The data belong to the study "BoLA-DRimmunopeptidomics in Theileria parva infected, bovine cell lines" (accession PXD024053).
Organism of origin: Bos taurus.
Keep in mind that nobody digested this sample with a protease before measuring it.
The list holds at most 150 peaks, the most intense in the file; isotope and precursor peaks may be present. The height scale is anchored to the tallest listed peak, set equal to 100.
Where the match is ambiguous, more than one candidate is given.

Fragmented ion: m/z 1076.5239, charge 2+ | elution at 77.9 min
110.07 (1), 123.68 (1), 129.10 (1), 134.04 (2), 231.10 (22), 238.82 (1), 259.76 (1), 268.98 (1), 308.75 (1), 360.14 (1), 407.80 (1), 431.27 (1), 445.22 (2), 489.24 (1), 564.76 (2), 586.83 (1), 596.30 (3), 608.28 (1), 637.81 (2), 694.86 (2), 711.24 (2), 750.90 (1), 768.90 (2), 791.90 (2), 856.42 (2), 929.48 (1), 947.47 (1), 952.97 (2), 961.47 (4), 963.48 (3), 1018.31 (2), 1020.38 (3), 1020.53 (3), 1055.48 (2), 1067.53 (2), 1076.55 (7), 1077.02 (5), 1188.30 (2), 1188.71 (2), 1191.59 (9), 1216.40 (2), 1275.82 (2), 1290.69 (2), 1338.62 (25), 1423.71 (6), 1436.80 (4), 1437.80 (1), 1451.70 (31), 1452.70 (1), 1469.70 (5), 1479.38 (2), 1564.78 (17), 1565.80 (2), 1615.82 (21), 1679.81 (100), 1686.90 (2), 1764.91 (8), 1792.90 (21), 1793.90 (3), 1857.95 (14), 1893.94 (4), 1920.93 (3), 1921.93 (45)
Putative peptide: (pyro)-QVPHYRQALDM(ox)ILDLEPD, almost certain
Theoretical neutral mass: 2151.0307 Da
Precursor error: +1.2 ppm
Explained intensity: 83%
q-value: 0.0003
Organism: Bos taurus
Measured neutral mass: 2151.033 Da
Labelled peaks:
134.04,y1
231.10,y2
360.14,y3
445.22,b4
608.28,b5
963.48,b8
1191.59,b10
596.30,b10^2
1338.62,b11
1451.70,b12
1564.78,b13
1679.81,b14
1792.90,b15
1921.93,b16
961.47,b16^2
1615.82,b14-CH4SO
1857.95,b16-CH4SO
952.97,b16-NH3^2
1423.71,a12
1764.91,a15
1893.94,a16
1067.53,precursor-H2O^2
489.24,int LDM(ox)I
110.07,imm(H)
1452.70,b12 M+1
1565.80,b13 M+1
1793.90,b15 M+1